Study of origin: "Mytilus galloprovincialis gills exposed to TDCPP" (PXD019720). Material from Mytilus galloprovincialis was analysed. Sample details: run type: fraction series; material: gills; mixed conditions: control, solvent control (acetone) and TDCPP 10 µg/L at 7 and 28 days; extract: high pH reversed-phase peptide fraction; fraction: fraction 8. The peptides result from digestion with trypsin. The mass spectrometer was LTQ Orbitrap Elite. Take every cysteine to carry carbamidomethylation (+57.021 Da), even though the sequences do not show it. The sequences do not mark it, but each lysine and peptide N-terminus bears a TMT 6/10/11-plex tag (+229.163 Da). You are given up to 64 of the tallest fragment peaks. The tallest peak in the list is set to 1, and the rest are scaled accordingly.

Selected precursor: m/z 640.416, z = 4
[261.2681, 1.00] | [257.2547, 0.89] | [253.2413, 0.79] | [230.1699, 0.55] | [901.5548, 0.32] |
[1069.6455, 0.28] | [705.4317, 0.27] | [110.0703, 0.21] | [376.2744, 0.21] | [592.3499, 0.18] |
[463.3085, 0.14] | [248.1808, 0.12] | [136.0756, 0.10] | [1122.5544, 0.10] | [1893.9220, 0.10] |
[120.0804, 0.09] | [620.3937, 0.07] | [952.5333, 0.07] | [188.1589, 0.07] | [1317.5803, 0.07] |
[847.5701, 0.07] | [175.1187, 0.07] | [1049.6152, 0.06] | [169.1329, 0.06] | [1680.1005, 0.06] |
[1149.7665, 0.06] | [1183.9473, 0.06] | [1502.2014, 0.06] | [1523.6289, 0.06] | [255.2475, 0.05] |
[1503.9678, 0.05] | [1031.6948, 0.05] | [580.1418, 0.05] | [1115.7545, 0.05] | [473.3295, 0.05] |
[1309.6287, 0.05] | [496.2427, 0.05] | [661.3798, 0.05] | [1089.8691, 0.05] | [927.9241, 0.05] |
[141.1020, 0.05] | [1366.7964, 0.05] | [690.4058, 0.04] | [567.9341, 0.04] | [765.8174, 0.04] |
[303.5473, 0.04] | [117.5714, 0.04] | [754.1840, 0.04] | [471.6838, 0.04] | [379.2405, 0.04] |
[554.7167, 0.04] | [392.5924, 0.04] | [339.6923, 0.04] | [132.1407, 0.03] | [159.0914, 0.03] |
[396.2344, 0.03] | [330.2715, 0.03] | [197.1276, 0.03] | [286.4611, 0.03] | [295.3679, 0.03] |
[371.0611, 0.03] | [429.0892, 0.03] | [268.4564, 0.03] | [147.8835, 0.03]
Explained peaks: 230.17 -> whole tag, 901.55 -> y6, 1069.65 -> y8, 705.43 -> y4, 376.27 -> y1, 592.35 -> y3, 463.31 -> y2, 120.08 -> imm. F, 620.39 -> y13³⁺, 847.57 -> b3, 1031.69 -> b5
Ranking:
  KIFLATKPAPVLESK	secure
Chemical formula: C110[13C]16H212N22[15N]4O28 | Share of listed intensity explained: 29% | Protein match: AP-3 complex subunit beta (MGAL_10B084364, A0A8B6DV25) | Protein's organism: Mytilus galloprovincialis | Measured neutral mass: 2557.635 Da